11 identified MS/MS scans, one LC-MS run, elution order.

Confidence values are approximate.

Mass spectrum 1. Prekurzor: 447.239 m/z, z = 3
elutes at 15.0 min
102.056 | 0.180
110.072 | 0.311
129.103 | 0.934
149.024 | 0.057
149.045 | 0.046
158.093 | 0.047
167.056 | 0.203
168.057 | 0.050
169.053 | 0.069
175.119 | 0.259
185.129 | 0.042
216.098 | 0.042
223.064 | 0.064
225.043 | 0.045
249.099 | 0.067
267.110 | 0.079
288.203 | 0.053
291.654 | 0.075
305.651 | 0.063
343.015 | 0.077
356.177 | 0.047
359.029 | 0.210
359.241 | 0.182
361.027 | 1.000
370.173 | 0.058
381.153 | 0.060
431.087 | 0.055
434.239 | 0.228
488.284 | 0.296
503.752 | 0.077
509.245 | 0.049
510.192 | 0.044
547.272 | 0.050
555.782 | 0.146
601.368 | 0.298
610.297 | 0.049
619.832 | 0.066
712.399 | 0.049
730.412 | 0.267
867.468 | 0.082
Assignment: TKNEHELEAIR, 0.99
Modified residues: none
Elemental formula: C56H94N18O20
Protein match: Transferrin (Tsf, A0A2Z6FI57)
Fragment assignments: immonium E = 102.056, immonium H = 110.072, y1-17 = 158.093, y1 = 175.119, internal-AI = 185.129, internal-EH-18 = 249.099, internal-EH = 267.110, y2 = 288.203, b5(2+) = 305.651, y3 = 359.241, b6(2+) = 370.173, internal-NEH = 381.153, y7(2+) = 434.239, y4 = 488.284, internal-KNEH = 509.245, internal-NEHE = 510.192, y9-17(2+) = 547.272, y9(2+) = 555.782, y5 = 601.368, b5 = 610.297, y10(2+) = 619.832, y6-18 = 712.399, y6 = 730.412, y7 = 867.468

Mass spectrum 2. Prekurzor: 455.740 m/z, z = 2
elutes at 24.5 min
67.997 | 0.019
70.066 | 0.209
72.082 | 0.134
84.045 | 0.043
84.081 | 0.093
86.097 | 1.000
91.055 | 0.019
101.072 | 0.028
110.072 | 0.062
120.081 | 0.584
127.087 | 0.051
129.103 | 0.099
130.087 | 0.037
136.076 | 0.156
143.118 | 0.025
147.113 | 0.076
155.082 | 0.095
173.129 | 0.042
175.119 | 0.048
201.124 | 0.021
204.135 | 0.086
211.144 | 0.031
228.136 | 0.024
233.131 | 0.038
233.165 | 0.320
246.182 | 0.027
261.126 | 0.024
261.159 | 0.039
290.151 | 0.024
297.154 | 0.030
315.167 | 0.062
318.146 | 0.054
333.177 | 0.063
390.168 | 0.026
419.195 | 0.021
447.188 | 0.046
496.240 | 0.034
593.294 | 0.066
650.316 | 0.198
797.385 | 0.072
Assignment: LFGPYEGK, 0.99
Modified residues: none
Elemental formula: C44H63N9O12
Protein match: Transferrin (Tsf, A0A2Z6FI57)
Fragment assignments: immonium P = 70.066, immonium E-18 = 84.045, immonium K-17 = 84.081, immonium L/I = 86.097, immonium F = 120.081, internal-GP-28 = 127.087, y1-18 = 129.103, y1-17 = 130.087, immonium Y = 136.076, y1 = 147.113, internal-GP = 155.082, y2 = 204.135, internal-PY-28 = 233.131, a2 = 233.165, internal-PY = 261.126, b2 = 261.159, y5(2+) = 297.154, y3-18 = 315.167, internal-GPY = 318.146, y3 = 333.177, internal-PYE = 390.168, internal-GPYE = 447.188, y4 = 496.240, y5 = 593.294, y6 = 650.316, y7 = 797.385

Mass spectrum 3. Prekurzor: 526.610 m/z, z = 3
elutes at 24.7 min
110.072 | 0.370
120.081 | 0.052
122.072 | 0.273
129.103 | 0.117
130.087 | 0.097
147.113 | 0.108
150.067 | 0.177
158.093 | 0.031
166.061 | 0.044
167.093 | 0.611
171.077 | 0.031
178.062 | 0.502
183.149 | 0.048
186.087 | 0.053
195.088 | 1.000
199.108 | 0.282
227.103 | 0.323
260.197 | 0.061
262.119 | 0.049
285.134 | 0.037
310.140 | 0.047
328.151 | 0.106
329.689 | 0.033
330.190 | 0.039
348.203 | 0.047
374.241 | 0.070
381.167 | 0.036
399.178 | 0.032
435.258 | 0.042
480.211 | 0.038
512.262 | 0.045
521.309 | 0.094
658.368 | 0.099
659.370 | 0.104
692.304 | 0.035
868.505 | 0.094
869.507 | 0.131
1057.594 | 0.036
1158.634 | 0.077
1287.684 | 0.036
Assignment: GHPETSTPLHFNLK, 0.99
Modified residues: none
Elemental formula: C71H108N20O21
Protein match: Apolipophorins (Q9U943)
Fragment assignments: immonium H = 110.072, immonium F = 120.081, y1-18 = 129.103, y1-17 = 130.087, y1 = 147.113, a2 = 167.093, b2 = 195.088, internal-TP = 199.108, internal-PE = 227.103, y2 = 260.197, internal-FN = 262.119, internal-HF = 285.134, internal-PET-18 = 310.140, internal-PET = 328.151, y5(2+) = 329.689, internal-PLH = 348.203, y3 = 374.241, internal-HFN = 399.178, internal-LHFN = 512.262, y4 = 521.309, y5 = 658.368, b7-18 = 692.304, y7 = 868.505

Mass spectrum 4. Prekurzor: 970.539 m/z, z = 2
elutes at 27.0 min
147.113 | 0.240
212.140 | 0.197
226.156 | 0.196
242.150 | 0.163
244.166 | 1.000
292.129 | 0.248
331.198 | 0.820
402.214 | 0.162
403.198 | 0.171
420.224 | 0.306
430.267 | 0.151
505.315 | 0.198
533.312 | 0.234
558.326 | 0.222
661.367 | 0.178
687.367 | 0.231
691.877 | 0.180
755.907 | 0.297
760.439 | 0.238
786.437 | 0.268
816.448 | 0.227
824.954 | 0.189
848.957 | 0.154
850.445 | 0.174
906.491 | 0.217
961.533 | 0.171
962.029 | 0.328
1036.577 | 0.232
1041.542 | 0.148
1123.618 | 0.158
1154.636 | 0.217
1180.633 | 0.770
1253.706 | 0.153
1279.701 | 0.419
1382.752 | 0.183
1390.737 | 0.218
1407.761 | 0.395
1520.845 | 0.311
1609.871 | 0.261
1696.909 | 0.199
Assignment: KYQIQVGSHIVEQVSPK, 0.99
Modified residues: none
Elemental formula: C87H142N24O26
Protein match: Vitellogenin A (VgA, A0A1L5LBJ0)
Fragment assignments: y1 = 147.113, y2-18 = 226.156, internal-QI = 242.150, y2 = 244.166, internal-YQ = 292.129, y3 = 331.198, b3-18 = 402.214, b3-17 = 403.198, b3 = 420.224, y4 = 430.267, a4 = 505.315, b4 = 533.312, y5 = 558.326, b5 = 661.367, y6 = 687.367, b12(2+) = 691.877, b13(2+) = 755.907, b6 = 760.439, y7 = 786.437, y15-17(2+) = 816.448, y15(2+) = 824.954, b15(2+) = 848.957, y16(2+) = 906.491, precursor-18(2+) = 961.533, precursor-17(2+) = 962.029, y9 = 1036.577, b9 = 1041.542, y10 = 1123.618, b10 = 1154.636, y11 = 1180.633, b11 = 1253.706, y12 = 1279.701, b12 = 1382.752, y13-17 = 1390.737, y13 = 1407.761, y14 = 1520.845, b14 = 1609.871, b15 = 1696.909

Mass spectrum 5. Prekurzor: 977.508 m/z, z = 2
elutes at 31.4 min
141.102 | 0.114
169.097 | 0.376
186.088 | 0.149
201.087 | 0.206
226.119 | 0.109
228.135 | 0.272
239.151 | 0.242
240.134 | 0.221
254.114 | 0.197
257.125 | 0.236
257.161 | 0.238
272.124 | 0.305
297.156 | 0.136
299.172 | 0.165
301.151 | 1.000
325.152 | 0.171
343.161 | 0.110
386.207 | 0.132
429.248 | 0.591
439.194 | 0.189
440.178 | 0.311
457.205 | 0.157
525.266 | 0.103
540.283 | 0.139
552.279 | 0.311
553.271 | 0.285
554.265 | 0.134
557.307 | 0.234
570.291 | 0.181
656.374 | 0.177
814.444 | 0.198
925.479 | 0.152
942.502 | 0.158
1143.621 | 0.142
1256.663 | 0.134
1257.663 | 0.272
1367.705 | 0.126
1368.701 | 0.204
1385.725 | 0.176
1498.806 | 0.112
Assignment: EAAANLQNSIQSAVQKPAN, 0.99
Modified residues: none
Elemental formula: C81H136N26O30
Protein match: Apolipophorin-3b (P10762)
Fragment assignments: internal-PA-28 = 141.102, internal-PA = 169.097, y2-18 = 186.088, b2 = 201.087, internal-NL = 228.135, b3-18 = 254.114, internal-AAN = 257.125, internal-QK = 257.161, b3 = 272.124, internal-ANL = 299.172, y3 = 301.151, b4-18 = 325.152, b4 = 343.161, internal-QSAV = 386.207, y4 = 429.248, b5-18 = 439.194, b5-17 = 440.178, b5 = 457.205, y5-17 = 540.283, b6-18 = 552.279, y5 = 557.307, b6 = 570.291, y6 = 656.374, y8 = 814.444, y9-17 = 925.479, y9 = 942.502, y12 = 1256.663, y13-17 = 1367.705, y13-17 M+1 = 1368.701

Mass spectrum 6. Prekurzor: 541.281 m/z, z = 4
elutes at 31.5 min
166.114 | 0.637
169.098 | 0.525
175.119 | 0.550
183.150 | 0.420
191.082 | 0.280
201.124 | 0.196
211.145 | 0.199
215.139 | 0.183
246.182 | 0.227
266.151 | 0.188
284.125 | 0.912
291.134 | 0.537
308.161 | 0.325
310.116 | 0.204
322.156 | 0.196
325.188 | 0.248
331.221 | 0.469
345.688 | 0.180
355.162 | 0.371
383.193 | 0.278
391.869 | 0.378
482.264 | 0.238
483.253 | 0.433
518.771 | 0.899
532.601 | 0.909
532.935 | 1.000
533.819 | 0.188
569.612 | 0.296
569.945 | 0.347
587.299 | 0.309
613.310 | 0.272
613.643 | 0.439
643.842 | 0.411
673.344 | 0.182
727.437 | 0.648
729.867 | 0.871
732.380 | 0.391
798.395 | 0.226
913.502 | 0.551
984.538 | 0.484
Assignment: NPILEHGDLHAAGFPFDRR, 0.99
Modified residues: none
Elemental formula: C97H144N30O27
Fragment assignments: y2(2+) = 166.114, y1 = 175.119, internal-PI-28 = 183.150, internal-PI = 211.145, b3-17 = 308.161, internal-HGD = 310.116, b3 = 325.188, y2 = 331.221, y5(2+) = 345.688, y10(3+) = 391.869, y8(2+) = 483.253, y9(2+) = 518.771, y14(3+) = 532.601, y14(3+) M+1 = 532.935, y10(2+) = 587.299, y16(3+) = 613.310, y16(3+) M+1 = 613.643, y11(2+) = 643.842, y5-17 = 673.344, y13(2+) = 729.867, y14(2+) = 798.395

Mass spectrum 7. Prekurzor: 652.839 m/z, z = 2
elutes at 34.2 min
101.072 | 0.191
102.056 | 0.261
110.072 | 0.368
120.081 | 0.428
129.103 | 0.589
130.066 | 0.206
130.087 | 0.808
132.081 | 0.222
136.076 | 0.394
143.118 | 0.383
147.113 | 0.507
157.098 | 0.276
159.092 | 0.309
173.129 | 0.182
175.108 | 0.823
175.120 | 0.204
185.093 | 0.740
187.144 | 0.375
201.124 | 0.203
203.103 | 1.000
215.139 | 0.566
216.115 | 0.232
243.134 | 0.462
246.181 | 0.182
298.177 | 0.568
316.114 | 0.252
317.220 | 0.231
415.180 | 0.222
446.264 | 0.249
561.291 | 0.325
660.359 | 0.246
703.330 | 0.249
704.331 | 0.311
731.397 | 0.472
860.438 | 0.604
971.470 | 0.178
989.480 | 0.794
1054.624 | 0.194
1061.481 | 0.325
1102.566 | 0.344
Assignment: TTIEEAVDEAVK, 0.99
Modified residues: none
Elemental formula: C55H93N13O23
Protein match: ER protein gp78 (gp78, G8XSQ4)
Fragment assignments: immonium E = 102.056, y1-18 = 129.103, y1-17 = 130.087, y1 = 147.113, a2 = 175.108, b2-18 = 185.093, internal-TI-28 = 187.144, b2 = 203.103, internal-TI = 215.139, internal-IE = 243.134, y2 = 246.181, b3-18 = 298.177, internal-DEA = 316.114, y3 = 317.220, y4 = 446.264, y5 = 561.291, y6 = 660.359, y7 = 731.397, y8 = 860.438, y9-18 = 971.470, y9 = 989.480, y10 = 1102.566

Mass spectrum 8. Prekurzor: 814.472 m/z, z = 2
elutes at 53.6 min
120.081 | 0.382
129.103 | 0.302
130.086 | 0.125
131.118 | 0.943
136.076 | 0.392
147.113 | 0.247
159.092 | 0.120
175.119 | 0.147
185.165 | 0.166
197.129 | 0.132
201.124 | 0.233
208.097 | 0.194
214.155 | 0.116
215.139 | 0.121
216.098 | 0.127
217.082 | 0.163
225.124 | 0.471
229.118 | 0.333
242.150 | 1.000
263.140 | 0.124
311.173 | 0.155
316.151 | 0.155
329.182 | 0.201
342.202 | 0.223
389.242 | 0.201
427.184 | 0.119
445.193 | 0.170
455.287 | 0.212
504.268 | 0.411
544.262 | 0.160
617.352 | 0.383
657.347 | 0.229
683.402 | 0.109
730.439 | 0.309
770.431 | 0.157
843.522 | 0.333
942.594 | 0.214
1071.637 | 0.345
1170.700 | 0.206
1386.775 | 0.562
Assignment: LQSEVEVLIIDLEK, 0.99
Modified residues: none
Elemental formula: C73H126N16O25
Fragment assignments: y1-18 = 129.103, y1-17 = 130.086, y1 = 147.113, internal-EV-28 = 201.124, a2 = 214.155, internal-QS = 216.098, internal-SE = 217.082, b2-17 = 225.124, internal-EV = 229.118, b2 = 242.150, b3-18 = 311.173, internal-SEV = 316.151, b3 = 329.182, internal-EVL = 342.202, y3 = 389.242, internal-SEVE = 445.193, internal-EVLI = 455.287, y4 = 504.268, y5 = 617.352, y6 = 730.439, y7 = 843.522, y8 = 942.594, y9 = 1071.637, y10 = 1170.700, y12 = 1386.775

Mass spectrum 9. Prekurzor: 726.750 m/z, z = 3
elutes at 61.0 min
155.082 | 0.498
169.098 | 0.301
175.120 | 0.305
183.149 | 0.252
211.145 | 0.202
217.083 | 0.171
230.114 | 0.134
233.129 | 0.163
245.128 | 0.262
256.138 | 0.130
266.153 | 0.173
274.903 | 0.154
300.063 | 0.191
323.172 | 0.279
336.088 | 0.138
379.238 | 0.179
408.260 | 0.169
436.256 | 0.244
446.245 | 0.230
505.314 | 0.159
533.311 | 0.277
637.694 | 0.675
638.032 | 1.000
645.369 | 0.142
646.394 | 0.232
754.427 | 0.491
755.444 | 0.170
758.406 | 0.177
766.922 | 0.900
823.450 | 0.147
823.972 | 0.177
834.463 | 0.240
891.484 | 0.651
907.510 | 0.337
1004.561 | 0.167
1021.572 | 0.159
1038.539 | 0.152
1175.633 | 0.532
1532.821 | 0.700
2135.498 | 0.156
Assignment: LPGPPALPFIGNLHYLFGVR, 0.90
Modified residues: none
Elemental formula: C107H160N26O23
Fragment assignments: internal-PG = 155.082, internal-PA = 169.098, y1 = 175.120, a2 = 183.149, b2 = 211.145, internal-PF = 245.128, internal-PPA = 266.153, internal-GPPA = 323.172, y7(2+) = 446.245, a6 = 505.314, b6 = 533.311, y17(3+) = 637.694, y17(3+) M+1 = 638.032, b7 = 646.394, y6 = 754.427, y13-17(2+) = 758.406, y13(2+) = 766.922, y7 = 891.484, y16(2+) = 907.510, y8 = 1004.561, y10 = 1175.633, y13 = 1532.821

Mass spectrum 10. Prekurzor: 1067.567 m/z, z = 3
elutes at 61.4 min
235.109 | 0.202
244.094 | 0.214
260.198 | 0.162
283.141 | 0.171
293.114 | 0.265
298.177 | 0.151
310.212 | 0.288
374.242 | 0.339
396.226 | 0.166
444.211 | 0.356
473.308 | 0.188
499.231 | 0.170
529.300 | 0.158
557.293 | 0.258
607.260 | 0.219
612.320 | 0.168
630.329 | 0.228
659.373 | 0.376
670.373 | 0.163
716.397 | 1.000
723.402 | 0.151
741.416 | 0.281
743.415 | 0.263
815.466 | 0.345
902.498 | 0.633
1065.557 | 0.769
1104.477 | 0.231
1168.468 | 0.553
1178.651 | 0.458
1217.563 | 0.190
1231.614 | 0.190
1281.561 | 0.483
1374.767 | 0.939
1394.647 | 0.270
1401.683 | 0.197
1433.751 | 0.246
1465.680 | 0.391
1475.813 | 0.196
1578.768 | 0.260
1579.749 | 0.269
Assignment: LSFPNALGFQSSIAYETPVLYSVGGEVNLK, 0.90
Modified residues: none
Elemental formula: C148H226N34O45
Protein match: Vitellogenin B (A0A4Y5R7W2)
Fragment assignments: internal-SF = 235.109, internal-GGE = 244.094, y2 = 260.198, internal-PNA = 283.141, internal-YE = 293.114, internal-TPV = 298.177, internal-PVL = 310.212, y3 = 374.242, internal-PNAL = 396.226, y4 = 473.308, b6-18 = 612.320, b6 = 630.329, y6 = 659.373, y7 = 716.397, b7 = 743.415, y8 = 815.466, y9 = 902.498, y10 = 1065.557, y11 = 1178.651, b12-18 = 1231.614, y13 = 1374.767, b14 = 1433.751, y14 = 1475.813

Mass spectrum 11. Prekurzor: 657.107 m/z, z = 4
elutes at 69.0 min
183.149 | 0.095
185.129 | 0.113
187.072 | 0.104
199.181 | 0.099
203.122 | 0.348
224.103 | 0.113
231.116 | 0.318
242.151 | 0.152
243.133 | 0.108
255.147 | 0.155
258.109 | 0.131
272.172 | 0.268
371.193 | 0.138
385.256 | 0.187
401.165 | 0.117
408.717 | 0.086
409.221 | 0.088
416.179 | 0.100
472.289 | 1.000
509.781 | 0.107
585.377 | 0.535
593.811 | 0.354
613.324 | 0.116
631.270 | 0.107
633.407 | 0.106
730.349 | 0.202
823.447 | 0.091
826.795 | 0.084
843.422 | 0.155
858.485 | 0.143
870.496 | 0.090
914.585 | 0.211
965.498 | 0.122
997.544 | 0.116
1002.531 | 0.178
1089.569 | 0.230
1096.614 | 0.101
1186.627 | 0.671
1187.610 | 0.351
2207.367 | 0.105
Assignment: VMVDGVELLEGAILPSGSSWLSLPR, 0.90
Modified residues: none
Elemental formula: C118H193N29O36S
Protein match: Vitellogenin A (VgA, A0A1L5LBJ0)
Fragment assignments: internal-AI = 185.129, internal-EG = 187.072, a2 = 203.122, b2 = 231.116, internal-GAI = 242.151, internal-EL = 243.133, y2-17 = 255.147, internal-EGA = 258.109, y2 = 272.172, internal-VDGV = 371.193, y3 = 385.256, internal-DGVE = 401.165, internal-PSGSS = 416.179, y4 = 472.289, y5 = 585.377, y11(2+) = 593.811, b7 = 730.349, b8 = 843.422, y7 = 858.485, y9 = 1002.531, y10 = 1089.569, y11 = 1186.627

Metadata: Sample conditions: material: dried whole insect powder. Enzyme: trypsin. Spectrometer: Q Exactive HF.